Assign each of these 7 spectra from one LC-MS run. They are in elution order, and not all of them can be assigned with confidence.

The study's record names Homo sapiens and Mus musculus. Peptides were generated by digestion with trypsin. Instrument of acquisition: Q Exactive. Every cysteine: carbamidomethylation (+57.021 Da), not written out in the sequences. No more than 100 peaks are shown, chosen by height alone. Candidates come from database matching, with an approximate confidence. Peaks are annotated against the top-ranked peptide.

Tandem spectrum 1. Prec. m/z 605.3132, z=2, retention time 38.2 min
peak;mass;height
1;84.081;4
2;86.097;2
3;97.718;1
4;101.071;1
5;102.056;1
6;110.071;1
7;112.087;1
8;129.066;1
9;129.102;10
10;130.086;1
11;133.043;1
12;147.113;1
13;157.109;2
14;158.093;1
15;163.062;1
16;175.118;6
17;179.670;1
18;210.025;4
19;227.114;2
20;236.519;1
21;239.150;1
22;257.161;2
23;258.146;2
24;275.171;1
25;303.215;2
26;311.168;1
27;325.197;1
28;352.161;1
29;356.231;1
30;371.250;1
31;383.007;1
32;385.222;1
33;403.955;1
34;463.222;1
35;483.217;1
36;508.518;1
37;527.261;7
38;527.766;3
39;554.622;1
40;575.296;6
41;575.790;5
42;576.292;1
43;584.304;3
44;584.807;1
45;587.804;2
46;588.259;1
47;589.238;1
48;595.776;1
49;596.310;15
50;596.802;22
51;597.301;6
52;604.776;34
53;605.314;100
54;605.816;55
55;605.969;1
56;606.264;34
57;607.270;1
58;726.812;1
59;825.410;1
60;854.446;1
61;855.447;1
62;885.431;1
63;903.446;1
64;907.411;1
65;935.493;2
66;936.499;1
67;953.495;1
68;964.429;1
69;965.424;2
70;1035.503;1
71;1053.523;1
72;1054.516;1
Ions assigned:
* 175.118 = y1+
* 303.215 = y2+
* 825.410 = y6+
* 1053.523 = y8+
* 527.261 = y8++
* 385.222 = b3+
* 907.411 = b7+
* 1035.503 = b8+
* 157.109 = y1-H2O+
* 158.093 = y1-NH3+
* 239.150 = b2-NH3+
* 596.310 = precursor-H2O++
* 596.802 = precursor-NH3++
* 605.314 = precursor++
* 258.146 = EK internal
* 84.081 = Imm-K-NH3
* 86.097 = Imm-L/I
* 102.056 = Imm-E
* 112.087 = Imm-R-NH3
* 527.766 = y8++ isotope
* 597.301 = precursor-NH3++ isotope
* 605.816 = precursor++ isotope
Best hit: RVEEELEKR, carrying a sodium ion in place of a proton (+21.982 Da) at an undetermined site
ID confidence: good, 90%

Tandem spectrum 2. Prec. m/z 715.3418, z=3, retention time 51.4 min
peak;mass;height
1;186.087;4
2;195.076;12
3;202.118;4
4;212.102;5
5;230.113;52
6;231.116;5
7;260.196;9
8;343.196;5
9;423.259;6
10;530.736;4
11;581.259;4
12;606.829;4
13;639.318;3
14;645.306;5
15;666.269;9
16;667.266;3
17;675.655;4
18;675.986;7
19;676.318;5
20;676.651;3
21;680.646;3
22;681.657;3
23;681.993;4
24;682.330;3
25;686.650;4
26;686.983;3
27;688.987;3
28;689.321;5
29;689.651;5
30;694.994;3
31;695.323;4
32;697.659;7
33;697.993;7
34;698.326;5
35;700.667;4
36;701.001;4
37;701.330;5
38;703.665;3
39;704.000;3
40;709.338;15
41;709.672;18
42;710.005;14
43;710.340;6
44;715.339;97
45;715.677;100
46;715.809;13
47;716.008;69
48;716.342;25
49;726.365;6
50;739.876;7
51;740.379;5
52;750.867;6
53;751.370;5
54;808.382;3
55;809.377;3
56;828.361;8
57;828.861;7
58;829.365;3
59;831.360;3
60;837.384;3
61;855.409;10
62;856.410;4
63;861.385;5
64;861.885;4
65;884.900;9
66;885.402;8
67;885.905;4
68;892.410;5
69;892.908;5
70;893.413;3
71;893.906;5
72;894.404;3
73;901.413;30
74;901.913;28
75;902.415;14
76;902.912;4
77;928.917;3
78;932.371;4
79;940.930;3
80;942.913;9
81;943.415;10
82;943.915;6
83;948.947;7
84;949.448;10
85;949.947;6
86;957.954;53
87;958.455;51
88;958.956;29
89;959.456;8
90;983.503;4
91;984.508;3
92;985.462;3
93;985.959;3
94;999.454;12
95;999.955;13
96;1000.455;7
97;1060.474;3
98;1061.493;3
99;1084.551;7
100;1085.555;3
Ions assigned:
* 260.196 = y2+
* 423.259 = y3+
* 726.365 = y6+
* 855.409 = y7+
* 983.503 = y8+
* 1084.551 = y9+
* 606.829 = y10++
* 739.876 = y12++
* 808.382 = y13++
* 901.413 = y15++
* 957.954 = y16++
* 681.657 = y17+++
* 230.113 = b2+
* 343.196 = b3+
* 666.269 = b6+
* 932.371 = b8+
* 1060.474 = b9+
* 530.736 = b9++
* 581.259 = b10++
* 645.306 = b11++
* 861.385 = b15++
* 942.913 = b16++
* 999.454 = b17++
* 892.410 = y15-H2O++
* 948.947 = y16-H2O++
* 949.448 = y16-NH3++
* 212.102 = b2-H2O+
* 202.118 = a2+
* 709.338 = precursor-H2O+++
* 715.339 = precursor+++
* 231.116 = b2+ isotope
* 667.266 = b6+ isotope
* 681.993 = y17+++ isotope
* 682.330 = y17+++ 2nd isotope
* 709.672 = precursor-H2O+++ isotope
* 710.005 = precursor-H2O+++ 2nd isotope
* 710.340 = precursor-H2O+++ 3rd isotope
* 715.677 = precursor+++ isotope
* 716.008 = precursor+++ 2nd isotope
* 716.342 = precursor+++ 3rd isotope
* 740.379 = y12++ isotope
* 856.410 = y7+ isotope
* 861.885 = b15++ isotope
* 892.908 = y15-H2O++ isotope
* 893.413 = y15-H2O++ 2nd isotope
* 901.913 = y15++ isotope
* 902.415 = y15++ 2nd isotope
* 902.912 = y15++ 3rd isotope
* 943.415 = b16++ isotope
* 943.915 = b16++ 2nd isotope
* 949.947 = y16-NH3++ isotope
* 958.455 = y16++ isotope
* 958.956 = y16++ 2nd isotope
* 959.456 = y16++ 3rd isotope
* 984.508 = y8+ isotope
* 999.955 = b17++ isotope
* 1000.455 = b17++ 2nd isotope
* 1085.555 = y9+ isotope
Best hit: TQLGEDHEKTKESSEYLK and a sodium ion in place of a proton (+21.982 Da), position not fixed by the fragments
ID confidence: good, 90%

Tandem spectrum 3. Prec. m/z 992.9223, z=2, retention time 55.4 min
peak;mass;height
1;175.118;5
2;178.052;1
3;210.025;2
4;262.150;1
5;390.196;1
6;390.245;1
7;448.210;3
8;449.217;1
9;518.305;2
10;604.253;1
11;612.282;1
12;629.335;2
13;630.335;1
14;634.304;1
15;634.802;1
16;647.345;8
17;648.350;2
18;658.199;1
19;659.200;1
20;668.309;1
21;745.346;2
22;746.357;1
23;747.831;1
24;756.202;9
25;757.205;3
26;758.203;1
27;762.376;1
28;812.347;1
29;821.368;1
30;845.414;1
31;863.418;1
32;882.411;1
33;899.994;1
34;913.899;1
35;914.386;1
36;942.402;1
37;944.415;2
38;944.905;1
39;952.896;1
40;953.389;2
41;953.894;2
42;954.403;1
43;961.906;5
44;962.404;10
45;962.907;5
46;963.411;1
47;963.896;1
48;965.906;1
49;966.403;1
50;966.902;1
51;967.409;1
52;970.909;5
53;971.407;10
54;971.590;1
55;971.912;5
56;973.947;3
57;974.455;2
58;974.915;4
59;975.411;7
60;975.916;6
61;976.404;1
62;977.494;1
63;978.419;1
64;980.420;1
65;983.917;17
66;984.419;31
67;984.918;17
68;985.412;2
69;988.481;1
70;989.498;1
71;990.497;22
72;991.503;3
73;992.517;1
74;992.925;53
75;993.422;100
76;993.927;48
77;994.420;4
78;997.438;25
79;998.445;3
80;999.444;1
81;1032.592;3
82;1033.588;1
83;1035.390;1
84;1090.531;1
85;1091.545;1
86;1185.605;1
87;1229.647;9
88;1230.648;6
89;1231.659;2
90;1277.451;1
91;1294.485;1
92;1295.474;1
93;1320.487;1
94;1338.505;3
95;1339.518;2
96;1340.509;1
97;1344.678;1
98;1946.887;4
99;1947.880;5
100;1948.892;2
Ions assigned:
* 175.118 = y1+
* 262.150 = y2+
* 390.245 = y3+
* 518.305 = y4+
* 647.345 = y5+
* 762.376 = y6+
* 863.418 = y7+
* 1229.647 = y11+
* 1344.678 = y12+
* 913.899 = y16++
* 756.202 = b7+
* 1338.505 = b13+
* 629.335 = y5-H2O+
* 745.346 = y6-NH3+
* 845.414 = y7-H2O+
* 1320.487 = b13-H2O+
* 983.917 = precursor-H2O++
* 984.419 = precursor-NH3++
* 992.925 = precursor++
* 630.335 = y5-H2O+ isotope
* 648.350 = y5+ isotope
* 757.205 = b7+ isotope
* 758.203 = b7+ 2nd isotope
* 984.918 = precursor-NH3++ isotope
* 985.412 = precursor-NH3++ 2nd isotope
* 993.422 = precursor++ isotope
* 993.927 = precursor++ 2nd isotope
* 994.420 = precursor++ 3rd isotope
* 1230.648 = y11+ isotope
* 1231.659 = y11+ 2nd isotope
* 1339.518 = b13+ isotope
Best hit: SAGEEEDGPVLTDEQKSR with a calcium ion in place of two protons (+37.947 Da); the site is not settled
ID confidence: good, 90%

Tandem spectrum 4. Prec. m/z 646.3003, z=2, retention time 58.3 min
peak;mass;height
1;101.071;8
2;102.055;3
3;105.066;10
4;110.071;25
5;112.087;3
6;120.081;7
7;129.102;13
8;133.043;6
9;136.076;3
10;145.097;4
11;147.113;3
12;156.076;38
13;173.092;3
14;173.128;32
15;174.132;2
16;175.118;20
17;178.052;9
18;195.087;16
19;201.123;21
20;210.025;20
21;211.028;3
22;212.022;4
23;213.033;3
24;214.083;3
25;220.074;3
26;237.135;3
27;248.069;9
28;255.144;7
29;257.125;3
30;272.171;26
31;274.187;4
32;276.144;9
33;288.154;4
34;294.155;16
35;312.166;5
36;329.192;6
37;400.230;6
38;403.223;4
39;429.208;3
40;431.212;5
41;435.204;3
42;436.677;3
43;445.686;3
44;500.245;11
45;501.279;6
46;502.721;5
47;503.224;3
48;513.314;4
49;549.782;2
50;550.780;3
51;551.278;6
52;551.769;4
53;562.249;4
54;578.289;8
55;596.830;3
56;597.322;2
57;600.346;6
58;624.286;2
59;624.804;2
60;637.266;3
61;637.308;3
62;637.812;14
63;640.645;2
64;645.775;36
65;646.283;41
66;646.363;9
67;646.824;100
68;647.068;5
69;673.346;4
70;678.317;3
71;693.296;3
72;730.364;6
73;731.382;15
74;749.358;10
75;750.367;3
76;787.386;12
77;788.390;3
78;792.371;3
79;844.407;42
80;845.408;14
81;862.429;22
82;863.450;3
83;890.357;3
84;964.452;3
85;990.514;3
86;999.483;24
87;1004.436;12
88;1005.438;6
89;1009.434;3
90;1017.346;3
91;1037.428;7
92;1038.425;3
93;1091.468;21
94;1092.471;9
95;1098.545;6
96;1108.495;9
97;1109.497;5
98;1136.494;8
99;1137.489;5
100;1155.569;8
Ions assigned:
* 175.118 = y1+
* 272.171 = y2+
* 400.230 = y3+
* 513.314 = y4+
* 673.346 = y5+
* 730.364 = y6+
* 787.386 = y7+
* 844.407 = y8+
* 1004.436 = y9+
* 502.721 = y9++
* 1091.468 = y10+
* 201.123 = b2+
* 288.154 = b3+
* 255.144 = y2-NH3+
* 173.128 = a2+
* 101.071 = Imm-Q
* 112.087 = Imm-R-NH3
* 133.043 = Imm-C(cam)
* 174.132 = a2+ isotope
* 503.224 = y9++ isotope
* 788.390 = y7+ isotope
* 845.408 = y8+ isotope
* 1005.438 = y9+ isotope
* 1092.471 = y10+ isotope
Best hit: SLSCGGGCLQPR
ID confidence: firm, 99%

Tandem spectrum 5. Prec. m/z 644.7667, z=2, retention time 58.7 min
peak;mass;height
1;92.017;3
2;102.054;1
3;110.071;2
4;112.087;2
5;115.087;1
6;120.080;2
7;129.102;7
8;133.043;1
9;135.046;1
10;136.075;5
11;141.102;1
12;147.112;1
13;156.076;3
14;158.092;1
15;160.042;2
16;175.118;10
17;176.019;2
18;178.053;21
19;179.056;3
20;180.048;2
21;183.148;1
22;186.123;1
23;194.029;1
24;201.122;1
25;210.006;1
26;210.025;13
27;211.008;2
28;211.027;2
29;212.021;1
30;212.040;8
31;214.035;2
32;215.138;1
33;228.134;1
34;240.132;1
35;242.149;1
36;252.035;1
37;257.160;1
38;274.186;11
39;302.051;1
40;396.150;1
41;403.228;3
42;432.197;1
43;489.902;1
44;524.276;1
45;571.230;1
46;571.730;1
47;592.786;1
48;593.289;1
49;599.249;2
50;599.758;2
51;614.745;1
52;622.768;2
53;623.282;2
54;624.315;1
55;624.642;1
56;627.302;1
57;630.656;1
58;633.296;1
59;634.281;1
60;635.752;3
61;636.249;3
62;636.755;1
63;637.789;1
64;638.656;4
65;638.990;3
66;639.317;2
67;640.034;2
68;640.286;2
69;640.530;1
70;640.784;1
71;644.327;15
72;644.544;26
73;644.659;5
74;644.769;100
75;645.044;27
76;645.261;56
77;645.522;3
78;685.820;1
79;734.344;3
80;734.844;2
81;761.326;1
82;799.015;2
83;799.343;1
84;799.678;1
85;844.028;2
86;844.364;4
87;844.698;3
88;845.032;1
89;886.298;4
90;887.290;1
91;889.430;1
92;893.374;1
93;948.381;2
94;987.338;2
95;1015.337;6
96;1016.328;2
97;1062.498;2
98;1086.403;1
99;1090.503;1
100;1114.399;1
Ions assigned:
* 175.118 = y1+
* 274.186 = y2+
* 403.228 = y3+
* 893.374 = y7+
* 571.230 = y9++
* 396.150 = b3+
* 886.298 = b7+
* 1015.337 = b8+
* 1114.399 = b9+
* 158.092 = y1-NH3+
* 257.160 = y2-NH3+
* 987.338 = a8+
* 635.752 = precursor-H2O++
* 636.249 = precursor-NH3++
* 102.054 = Imm-E
* 112.087 = Imm-R-NH3
* 120.080 = Imm-F
* 133.043 = Imm-C(cam)
* 571.730 = y9++ isotope
* 636.755 = precursor-NH3++ isotope
Best hit: FPESCQDEVR with a sodium ion in place of a proton (+21.982 Da); the site is not settled
ID confidence: good, 90%

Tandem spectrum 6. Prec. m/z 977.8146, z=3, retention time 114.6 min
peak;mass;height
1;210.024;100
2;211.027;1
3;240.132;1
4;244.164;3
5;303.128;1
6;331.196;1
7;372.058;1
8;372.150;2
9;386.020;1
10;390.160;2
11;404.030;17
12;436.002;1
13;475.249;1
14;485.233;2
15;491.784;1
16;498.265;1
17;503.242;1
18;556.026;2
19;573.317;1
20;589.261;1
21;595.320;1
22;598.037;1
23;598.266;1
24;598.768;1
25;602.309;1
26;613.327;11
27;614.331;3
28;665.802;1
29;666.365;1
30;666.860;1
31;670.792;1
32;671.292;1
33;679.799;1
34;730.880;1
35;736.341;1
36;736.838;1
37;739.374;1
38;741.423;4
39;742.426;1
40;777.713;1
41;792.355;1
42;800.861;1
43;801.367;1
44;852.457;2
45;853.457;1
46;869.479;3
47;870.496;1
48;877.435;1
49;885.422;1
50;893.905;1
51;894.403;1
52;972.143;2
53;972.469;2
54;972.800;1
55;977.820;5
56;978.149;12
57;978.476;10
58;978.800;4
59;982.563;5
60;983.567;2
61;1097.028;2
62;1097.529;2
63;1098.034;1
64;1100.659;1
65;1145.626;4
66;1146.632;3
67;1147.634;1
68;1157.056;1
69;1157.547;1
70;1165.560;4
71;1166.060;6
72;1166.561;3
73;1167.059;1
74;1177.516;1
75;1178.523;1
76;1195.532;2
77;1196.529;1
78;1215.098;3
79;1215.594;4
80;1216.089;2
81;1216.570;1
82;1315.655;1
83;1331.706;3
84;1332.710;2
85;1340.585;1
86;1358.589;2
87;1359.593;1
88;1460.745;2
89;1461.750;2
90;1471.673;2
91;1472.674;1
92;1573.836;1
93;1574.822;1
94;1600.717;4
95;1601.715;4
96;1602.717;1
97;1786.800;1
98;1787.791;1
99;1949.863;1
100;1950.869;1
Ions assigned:
* 244.164 = y2+
* 331.196 = y3+
* 613.327 = y6+
* 741.423 = y7+
* 869.479 = y8+
* 982.563 = y9+
* 491.784 = y9++
* 1145.626 = y10+
* 573.317 = y10++
* 1331.706 = y11+
* 1460.745 = y12+
* 730.880 = y12++
* 1573.836 = y13+
* 1097.028 = y19++
* 1165.560 = y20++
* 1215.098 = y21++
* 303.128 = b3+
* 390.160 = b4+
* 503.242 = b5+
* 602.309 = b6+
* 739.374 = b7+
* 1195.532 = b12+
* 598.266 = b12++
* 1358.589 = b13+
* 679.799 = b13++
* 1471.673 = b14+
* 736.341 = b14++
* 1600.717 = b15+
* 800.861 = b15++
* 1786.800 = b16+
* 893.905 = b16++
* 1949.863 = b17+
* 498.265 = y5-H2O+
* 595.320 = y6-H2O+
* 852.457 = y8-NH3+
* 372.150 = b4-H2O+
* 485.233 = b5-H2O+
* 1177.516 = b12-H2O+
* 589.261 = b12-H2O++
* 1340.585 = b13-H2O+
* 670.792 = b13-H2O++
* 671.292 = b13-NH3++
* 792.355 = b15-NH3++
* 475.249 = a5+
* 598.768 = b12++ isotope
* 614.331 = y6+ isotope
* 736.838 = b14++ isotope
* 742.426 = y7+ isotope
* 801.367 = b15++ isotope
* 853.457 = y8-NH3+ isotope
* 894.403 = b16++ isotope
* 983.567 = y9+ isotope
* 1097.529 = y19++ isotope
* 1098.034 = y19++ 2nd isotope
* 1146.632 = y10+ isotope
* 1147.634 = y10+ 2nd isotope
* 1166.060 = y20++ isotope
* 1166.561 = y20++ 2nd isotope
* 1167.059 = y20++ 3rd isotope
* 1178.523 = b12-H2O+ isotope
* 1196.529 = b12+ isotope
* 1215.594 = y21++ isotope
* 1216.089 = y21++ 2nd isotope
* 1332.710 = y11+ isotope
* 1359.593 = b13+ isotope
* 1461.750 = y12+ isotope
* 1472.674 = b14+ isotope
* 1601.715 = b15+ isotope
* 1602.717 = b15+ 2nd isotope
* 1787.791 = b16+ isotope
* 1950.869 = b17+ isotope
Best hit: SSQSIVHSN(-nh3)GNTYLEWYLQKPGQSPK
ID confidence: speculative, 35%
Next best: SSQSIVHSNGN(-nh3)TYLEWYLQKPGQSPK, speculative, 35%
The doubt is over which residue is modified.

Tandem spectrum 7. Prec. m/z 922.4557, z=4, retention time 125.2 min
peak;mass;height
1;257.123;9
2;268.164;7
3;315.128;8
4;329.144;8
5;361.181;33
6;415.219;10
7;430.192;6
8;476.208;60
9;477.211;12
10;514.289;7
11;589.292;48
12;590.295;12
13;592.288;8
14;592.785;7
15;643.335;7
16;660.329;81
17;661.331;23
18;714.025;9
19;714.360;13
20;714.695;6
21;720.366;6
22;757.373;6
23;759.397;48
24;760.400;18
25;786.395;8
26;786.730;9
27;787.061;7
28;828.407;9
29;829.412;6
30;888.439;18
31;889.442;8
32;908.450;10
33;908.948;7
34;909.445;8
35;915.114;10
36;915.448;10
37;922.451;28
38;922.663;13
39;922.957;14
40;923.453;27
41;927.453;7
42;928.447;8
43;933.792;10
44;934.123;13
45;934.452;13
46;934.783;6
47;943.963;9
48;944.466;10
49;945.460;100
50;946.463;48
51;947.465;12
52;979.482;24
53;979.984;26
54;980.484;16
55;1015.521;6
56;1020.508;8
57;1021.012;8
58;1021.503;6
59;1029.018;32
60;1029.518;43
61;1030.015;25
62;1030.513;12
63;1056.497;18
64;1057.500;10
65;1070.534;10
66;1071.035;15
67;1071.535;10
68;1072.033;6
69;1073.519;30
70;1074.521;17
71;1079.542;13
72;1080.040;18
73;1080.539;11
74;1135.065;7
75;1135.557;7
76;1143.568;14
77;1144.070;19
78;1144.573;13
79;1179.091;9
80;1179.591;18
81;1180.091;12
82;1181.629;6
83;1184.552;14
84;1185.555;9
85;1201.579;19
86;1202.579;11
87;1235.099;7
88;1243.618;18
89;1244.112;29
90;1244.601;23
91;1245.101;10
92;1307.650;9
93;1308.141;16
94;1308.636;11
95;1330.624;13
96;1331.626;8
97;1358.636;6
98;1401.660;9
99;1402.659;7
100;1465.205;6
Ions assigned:
* 361.181 = y3+
* 476.208 = y4+
* 589.292 = y5+
* 660.329 = y6+
* 759.397 = y7+
* 888.439 = y8+
* 945.460 = y9+
* 1073.519 = y10+
* 1201.579 = y11+
* 1330.624 = y12+
* 1401.660 = y13+
* 415.219 = b4+
* 514.289 = b5+
* 643.335 = b6+
* 757.373 = b7+
* 828.407 = b8+
* 1358.636 = b12+
* 908.450 = b16++
* 943.963 = b17++
* 979.482 = b18++
* 1029.018 = b19++
* 1079.542 = b20++
* 1143.568 = b21++
* 1179.091 = b22++
* 786.395 = b22+++
* 1243.618 = b23++
* 1307.650 = b24++
* 933.792 = b26+++
* 927.453 = y9-H2O+
* 928.447 = y9-NH3+
* 1056.497 = y10-NH3+
* 1184.552 = y11-NH3+
* 592.288 = y11-H2O++
* 268.164 = b3-H2O+
* 1020.508 = b19-NH3++
* 1070.534 = b20-H2O++
* 1071.035 = b20-NH3++
* 1235.099 = b23-NH3++
* 922.451 = precursor++++
* 257.123 = QQ internal
* 315.128 = ENA internal
* 329.144 = QAE internal
* 430.192 = TQAE internal
* 477.211 = y4+ isotope
* 590.295 = y5+ isotope
* 592.785 = y11-H2O++ isotope
* 661.331 = y6+ isotope
* 760.400 = y7+ isotope
* 786.730 = b22+++ isotope
* 787.061 = b22+++ 2nd isotope
* 829.412 = b8+ isotope
* 889.442 = y8+ isotope
* 908.948 = b16++ isotope
* 909.445 = b16++ 2nd isotope
* 934.123 = b26+++ isotope
* 934.452 = b26+++ 2nd isotope
* 934.783 = b26+++ 3rd isotope
* 944.466 = b17++ isotope
* 946.463 = y9+ isotope
* 947.465 = y9+ 2nd isotope
* 979.984 = b18++ isotope
* 980.484 = b18++ 2nd isotope
* 1021.012 = b19-NH3++ isotope
* 1029.518 = b19++ isotope
* 1030.015 = b19++ 2nd isotope
* 1030.513 = b19++ 3rd isotope
* 1057.500 = y10-NH3+ isotope
* 1071.535 = b20-NH3++ isotope
* 1072.033 = b20-NH3++ 2nd isotope
* 1074.521 = y10+ isotope
* 1080.040 = b20++ isotope
* 1080.539 = b20++ 2nd isotope
* 1144.070 = b21++ isotope
* 1144.573 = b21++ 2nd isotope
* 1179.591 = b22++ isotope
* 1180.091 = b22++ 2nd isotope
* 1185.555 = y11-NH3+ isotope
* 1202.579 = y11+ isotope
* 1244.112 = b23++ isotope
* 1308.141 = b24++ isotope
* 1308.636 = b24++ 2nd isotope
* 1331.626 = y12+ isotope
* 1402.659 = y13+ isotope
Best hit: LTAEVENAKCQNSKLEAAVTQAEQQGEVALN(deam)DAR
ID confidence: firm, 99%